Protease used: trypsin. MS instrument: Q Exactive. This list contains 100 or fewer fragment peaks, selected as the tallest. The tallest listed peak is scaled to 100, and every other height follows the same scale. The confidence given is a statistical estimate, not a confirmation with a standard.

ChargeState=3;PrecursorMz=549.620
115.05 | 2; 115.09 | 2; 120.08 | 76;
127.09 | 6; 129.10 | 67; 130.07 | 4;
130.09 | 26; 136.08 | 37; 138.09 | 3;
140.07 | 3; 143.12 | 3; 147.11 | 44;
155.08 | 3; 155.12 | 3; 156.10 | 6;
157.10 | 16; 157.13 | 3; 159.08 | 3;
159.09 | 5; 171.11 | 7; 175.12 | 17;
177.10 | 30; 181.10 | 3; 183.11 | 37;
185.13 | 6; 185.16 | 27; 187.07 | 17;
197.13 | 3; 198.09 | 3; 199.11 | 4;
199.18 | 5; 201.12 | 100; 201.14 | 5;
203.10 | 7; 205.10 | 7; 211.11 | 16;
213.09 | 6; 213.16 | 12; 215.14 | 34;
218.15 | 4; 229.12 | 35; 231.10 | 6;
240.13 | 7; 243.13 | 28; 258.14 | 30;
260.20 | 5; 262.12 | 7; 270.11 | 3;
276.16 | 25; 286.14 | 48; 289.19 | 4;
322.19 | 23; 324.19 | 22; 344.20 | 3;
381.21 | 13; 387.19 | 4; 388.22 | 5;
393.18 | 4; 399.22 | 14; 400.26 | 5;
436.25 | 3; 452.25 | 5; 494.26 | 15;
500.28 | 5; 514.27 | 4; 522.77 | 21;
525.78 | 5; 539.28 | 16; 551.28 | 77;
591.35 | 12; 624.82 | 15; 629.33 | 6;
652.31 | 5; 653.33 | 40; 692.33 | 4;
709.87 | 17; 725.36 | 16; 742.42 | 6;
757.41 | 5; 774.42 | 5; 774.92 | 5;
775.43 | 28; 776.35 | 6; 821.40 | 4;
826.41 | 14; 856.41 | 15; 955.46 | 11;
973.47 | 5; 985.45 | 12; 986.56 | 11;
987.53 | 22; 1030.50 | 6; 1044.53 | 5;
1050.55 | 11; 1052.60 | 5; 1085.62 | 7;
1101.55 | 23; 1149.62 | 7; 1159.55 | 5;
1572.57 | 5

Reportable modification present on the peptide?
No, nothing to report.

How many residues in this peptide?
The peptide has 15 residues.

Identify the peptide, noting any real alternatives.
EVLGFGGPDTRLEEK, probability 0.99

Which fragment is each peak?
y1+ +K (147.11), y2+ +E (276.16), y3++ +E (203.10), y6+ +TRL (775.43), y6++ (388.22), y8++ +PD (494.26), y9+ +G (1044.53), y9++ (522.77), y10+ +G (1101.55), y10++ (551.28), y11++ +F (624.82), y12++ +G (653.33), y13++ +L (709.87), b2+ +EV (229.12), b4+ +LG (399.22), b10+ (973.47), y1-H2O+ (129.10), y1-NH3+ (130.09), y2-H2O+ (258.14), y3-H2O+ (387.19), y6-H2O+ (757.41), b2-H2O+ (211.11), b3-H2O+ (324.19), b4-H2O+ (381.21), b10-H2O+ (955.46), a2+ (201.12), int GG (115.05), int GP-CO (127.09), int LG-CO (143.12), int GP (155.08), int LG (171.11), int GF-CO (177.10), int VL-CO (185.16), int GF (205.10), int PD (213.09), int VL (213.16), int LE-CO (215.14), int LE (243.13), int GFG (262.12), int GPD (270.11), int TRLE (500.28), Imm-F (120.08)

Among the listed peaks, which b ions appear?
b2, b4 and b10.

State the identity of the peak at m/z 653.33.
For m/z 653.33, the assignment is y12++: the last 12 residues (GFGGPDTRLEEK), charge 2+.